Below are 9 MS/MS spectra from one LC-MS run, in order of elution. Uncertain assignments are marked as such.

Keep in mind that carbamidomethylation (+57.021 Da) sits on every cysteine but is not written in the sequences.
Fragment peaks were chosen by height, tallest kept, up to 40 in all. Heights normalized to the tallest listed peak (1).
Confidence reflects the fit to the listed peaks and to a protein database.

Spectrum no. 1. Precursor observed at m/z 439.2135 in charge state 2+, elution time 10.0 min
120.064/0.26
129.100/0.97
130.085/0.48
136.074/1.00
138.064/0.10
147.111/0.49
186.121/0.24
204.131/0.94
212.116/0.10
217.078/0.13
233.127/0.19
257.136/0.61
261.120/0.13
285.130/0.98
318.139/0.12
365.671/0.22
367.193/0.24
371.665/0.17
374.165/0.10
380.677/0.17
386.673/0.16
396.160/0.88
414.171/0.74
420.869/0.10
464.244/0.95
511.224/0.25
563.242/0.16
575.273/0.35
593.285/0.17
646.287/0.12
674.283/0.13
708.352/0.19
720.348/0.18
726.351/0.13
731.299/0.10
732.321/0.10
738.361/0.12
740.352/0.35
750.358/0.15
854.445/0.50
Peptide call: HFEPYGK - confident, 99%
Fragment matches:
129.100  y1-H2O
130.085  y1-NH3
136.074  imm Y
147.111  y1
186.121  y2-H2O
204.131  y2
233.127  int PY-CO
257.136  a2
261.120  int PY
285.130  b2
318.139  int PYG
367.193  y3
374.165  int FEP
396.160  b3-H2O
414.171  b3
464.244  y4
511.224  b4
575.273  y5-H2O
593.285  y5
646.287  a5
674.283  b5
731.299  b6
740.352  y6

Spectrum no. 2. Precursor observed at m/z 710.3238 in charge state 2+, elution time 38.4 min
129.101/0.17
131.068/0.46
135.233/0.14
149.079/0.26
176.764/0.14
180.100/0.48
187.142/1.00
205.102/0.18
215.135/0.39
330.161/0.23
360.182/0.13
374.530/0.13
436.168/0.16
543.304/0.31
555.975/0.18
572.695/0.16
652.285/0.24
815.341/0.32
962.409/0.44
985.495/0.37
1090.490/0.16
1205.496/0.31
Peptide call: TLDQFYSRDSTS - probable, 90%
Fragment matches:
187.142  a2
215.135  b2
330.161  b3
652.285  y6
815.341  y7
962.409  y8
1090.490  y9
1205.496  y10

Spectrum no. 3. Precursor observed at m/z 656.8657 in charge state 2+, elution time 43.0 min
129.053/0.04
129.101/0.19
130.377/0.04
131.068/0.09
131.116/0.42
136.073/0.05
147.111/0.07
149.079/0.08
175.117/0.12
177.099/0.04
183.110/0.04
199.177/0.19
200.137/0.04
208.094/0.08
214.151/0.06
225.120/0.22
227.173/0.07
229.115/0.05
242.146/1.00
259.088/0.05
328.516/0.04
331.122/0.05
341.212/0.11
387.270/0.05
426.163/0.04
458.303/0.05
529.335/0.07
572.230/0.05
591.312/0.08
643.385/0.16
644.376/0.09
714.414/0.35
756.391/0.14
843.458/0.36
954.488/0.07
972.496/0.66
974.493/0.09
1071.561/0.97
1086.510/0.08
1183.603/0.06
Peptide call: LQVEEANAAVIR - confident, 99%
Fragment matches:
175.117  y1
214.151  a2
225.120  b2-NH3
229.115  int VE
242.146  b2
259.088  int EE
341.212  b3
387.270  y3
458.303  y4
529.335  y5
591.312  y11-H2O++
643.385  y6
714.414  y7
843.458  y8
954.488  y9-H2O
972.496  y9
1071.561  y10

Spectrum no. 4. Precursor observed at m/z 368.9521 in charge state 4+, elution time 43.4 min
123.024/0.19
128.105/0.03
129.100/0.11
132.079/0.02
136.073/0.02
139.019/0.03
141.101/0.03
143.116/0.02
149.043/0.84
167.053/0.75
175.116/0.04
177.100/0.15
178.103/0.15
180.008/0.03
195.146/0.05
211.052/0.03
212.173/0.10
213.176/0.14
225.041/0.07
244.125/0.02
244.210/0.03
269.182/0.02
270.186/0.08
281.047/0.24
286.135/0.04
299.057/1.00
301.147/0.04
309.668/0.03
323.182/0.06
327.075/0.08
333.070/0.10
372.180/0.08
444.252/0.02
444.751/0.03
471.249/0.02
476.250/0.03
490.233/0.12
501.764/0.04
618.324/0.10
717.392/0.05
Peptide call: KDAGVDGLVKWER - probable, 90%
Fragment matches:
175.116  y1
244.125  b2
309.668  y4++
372.180  b4
444.252  y7++
471.249  b5
490.233  y3
501.764  y8++
618.324  y4
717.392  y5

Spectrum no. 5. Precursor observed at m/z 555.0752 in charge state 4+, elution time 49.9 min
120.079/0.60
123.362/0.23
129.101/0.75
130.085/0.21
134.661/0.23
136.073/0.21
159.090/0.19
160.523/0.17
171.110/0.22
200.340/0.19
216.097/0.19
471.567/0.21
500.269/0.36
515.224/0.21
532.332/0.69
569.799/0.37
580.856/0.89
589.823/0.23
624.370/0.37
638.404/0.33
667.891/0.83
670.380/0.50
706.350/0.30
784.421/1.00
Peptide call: RITELGNVSSPPSKIPLRPR - probable, 90%
Fragment matches:
171.110  int LG
532.332  y9++
580.856  y10++
624.370  y11++
638.404  y5
667.891  y12++
670.380  b6
784.421  b7

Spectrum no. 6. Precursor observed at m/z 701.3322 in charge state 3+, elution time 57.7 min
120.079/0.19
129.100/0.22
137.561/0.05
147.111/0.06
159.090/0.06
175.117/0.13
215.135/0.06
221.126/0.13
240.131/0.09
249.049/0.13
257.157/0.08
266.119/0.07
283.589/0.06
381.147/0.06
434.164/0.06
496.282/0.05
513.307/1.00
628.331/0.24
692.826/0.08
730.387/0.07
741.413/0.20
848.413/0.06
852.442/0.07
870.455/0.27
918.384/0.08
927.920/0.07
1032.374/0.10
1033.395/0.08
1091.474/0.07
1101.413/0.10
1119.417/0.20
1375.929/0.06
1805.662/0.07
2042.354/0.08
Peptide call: KGSLADDDDDSLEIDPQLR - probable, 90%
Fragment matches:
175.117  y1
257.157  y4++
496.282  y4-NH3
513.307  y4
628.331  y5
741.413  y6
852.442  y7-H2O
870.455  y7
1101.413  b11-H2O
1119.417  b11

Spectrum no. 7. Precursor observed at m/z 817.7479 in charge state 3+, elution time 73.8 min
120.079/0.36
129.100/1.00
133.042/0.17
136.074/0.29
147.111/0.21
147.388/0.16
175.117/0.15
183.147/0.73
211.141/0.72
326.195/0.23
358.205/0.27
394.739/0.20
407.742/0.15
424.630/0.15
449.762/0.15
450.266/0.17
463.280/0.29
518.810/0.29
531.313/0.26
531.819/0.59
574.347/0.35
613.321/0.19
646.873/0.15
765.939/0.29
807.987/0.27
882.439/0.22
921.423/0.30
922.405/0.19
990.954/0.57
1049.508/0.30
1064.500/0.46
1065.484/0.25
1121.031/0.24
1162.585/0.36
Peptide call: LPLFGCTDSAQVLKEVEECKK - probable, 90%
Fragment matches:
120.079  imm F
129.100  y1-H2O
133.042  imm C(cam)
147.111  y1
183.147  a2
211.141  b2
358.205  int PLF
882.439  y15++
921.423  y7
990.954  y17++
1049.508  y8
1064.500  y18++
1121.031  y19++
1162.585  y9

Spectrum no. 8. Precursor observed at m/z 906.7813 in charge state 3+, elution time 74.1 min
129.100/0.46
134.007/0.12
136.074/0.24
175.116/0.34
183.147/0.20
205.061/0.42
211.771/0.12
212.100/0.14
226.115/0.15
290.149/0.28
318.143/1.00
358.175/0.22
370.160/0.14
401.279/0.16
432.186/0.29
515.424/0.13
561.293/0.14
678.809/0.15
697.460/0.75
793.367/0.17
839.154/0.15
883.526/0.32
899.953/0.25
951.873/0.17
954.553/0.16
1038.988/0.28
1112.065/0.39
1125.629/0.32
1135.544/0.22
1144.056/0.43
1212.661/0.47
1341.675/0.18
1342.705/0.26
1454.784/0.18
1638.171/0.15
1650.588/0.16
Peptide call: M[+15.9949]GINPIMM[+15.9949]SAGELESGNAGEPAKLIR - possible, 50%; alternatively M[+15.9949]GINPIM[+15.9949]MSAGELESGNAGEPAKLIR - possible, 40%
Fragment matches (best match):
175.116  y1
205.061  b2
212.100  int NP
290.149  a3
318.143  b3
401.279  y3
432.186  b4
697.460  y6
883.526  y8
899.953  y18++
954.553  y9
1038.988  y20++
1112.065  y22-CH4SO++
1125.629  y11
1135.544  y22-NH3++
1144.056  y22++
1212.661  y12
1341.675  y13
1454.784  y14

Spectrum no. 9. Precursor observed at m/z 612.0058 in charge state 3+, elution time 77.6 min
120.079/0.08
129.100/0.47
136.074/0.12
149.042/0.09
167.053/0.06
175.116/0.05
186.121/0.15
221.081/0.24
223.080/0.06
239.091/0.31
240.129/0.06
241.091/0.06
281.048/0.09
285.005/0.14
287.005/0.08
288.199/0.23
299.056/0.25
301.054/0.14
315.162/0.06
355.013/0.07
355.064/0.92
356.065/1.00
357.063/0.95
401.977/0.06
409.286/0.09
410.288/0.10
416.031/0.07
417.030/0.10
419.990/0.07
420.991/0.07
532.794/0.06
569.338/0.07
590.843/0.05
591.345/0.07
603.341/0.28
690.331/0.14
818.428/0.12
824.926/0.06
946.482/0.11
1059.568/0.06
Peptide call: GKEFLSIIQKAESDLR - probable, 90%
Fragment matches:
120.079  imm F
175.116  y1
186.121  b2
288.199  y2
315.162  b3
690.331  y6
818.428  y7
946.482  y8
1059.568  y9

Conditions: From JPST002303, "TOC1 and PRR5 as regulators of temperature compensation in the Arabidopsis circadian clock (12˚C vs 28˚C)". The sample analysed here came from Arabidopsis thaliana. Protease used: trypsin. MS instrument: Orbitrap Exploris 480 | fragmentation: HCD.